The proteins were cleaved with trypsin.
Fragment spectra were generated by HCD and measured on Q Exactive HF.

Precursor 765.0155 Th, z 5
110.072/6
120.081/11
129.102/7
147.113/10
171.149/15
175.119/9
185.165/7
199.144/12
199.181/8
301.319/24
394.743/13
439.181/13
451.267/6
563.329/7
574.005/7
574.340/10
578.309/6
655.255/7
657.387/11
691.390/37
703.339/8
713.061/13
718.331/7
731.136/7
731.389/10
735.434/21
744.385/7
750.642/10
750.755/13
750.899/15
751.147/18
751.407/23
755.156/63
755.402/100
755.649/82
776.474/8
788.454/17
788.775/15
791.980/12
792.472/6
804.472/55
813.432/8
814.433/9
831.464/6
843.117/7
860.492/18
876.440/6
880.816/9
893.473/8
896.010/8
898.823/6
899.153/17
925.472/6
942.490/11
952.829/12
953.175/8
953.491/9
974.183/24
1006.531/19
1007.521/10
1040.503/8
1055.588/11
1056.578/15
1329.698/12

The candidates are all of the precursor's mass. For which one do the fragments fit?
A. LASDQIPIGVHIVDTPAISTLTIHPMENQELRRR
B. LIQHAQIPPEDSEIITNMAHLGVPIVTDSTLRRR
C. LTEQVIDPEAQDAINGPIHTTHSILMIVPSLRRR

B: LIQHAQIPPEDSEIITNMAHLGVPIVTDSTLRRR.

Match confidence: confident, 99%
Peaks accounted for: {"804.47": "b7", "691.39": "b6", "974.18": "y26+++", "735.43": "y13++", "1006.53": "y27+++", "899.15": "y24+++ isotope", "788.45": "y21+++", "439.18": "internal PPED", "394.74": "y6++", "713.06": "y19+++", "750.76": "y20+++", "791.98": "y14++", "657.39": "y11++", "574.34": "y15+++ isotope", "175.12": "y1", "776.47": "a7", "893.47": "b16++", "199.18": "a2", "655.26": "internal PPEDSE", "563.33": "b5", "574.01": "y15+++", "451.27": "b8++", "898.82": "y24+++", "831.46": "y22+++", "110.07": "imm H"}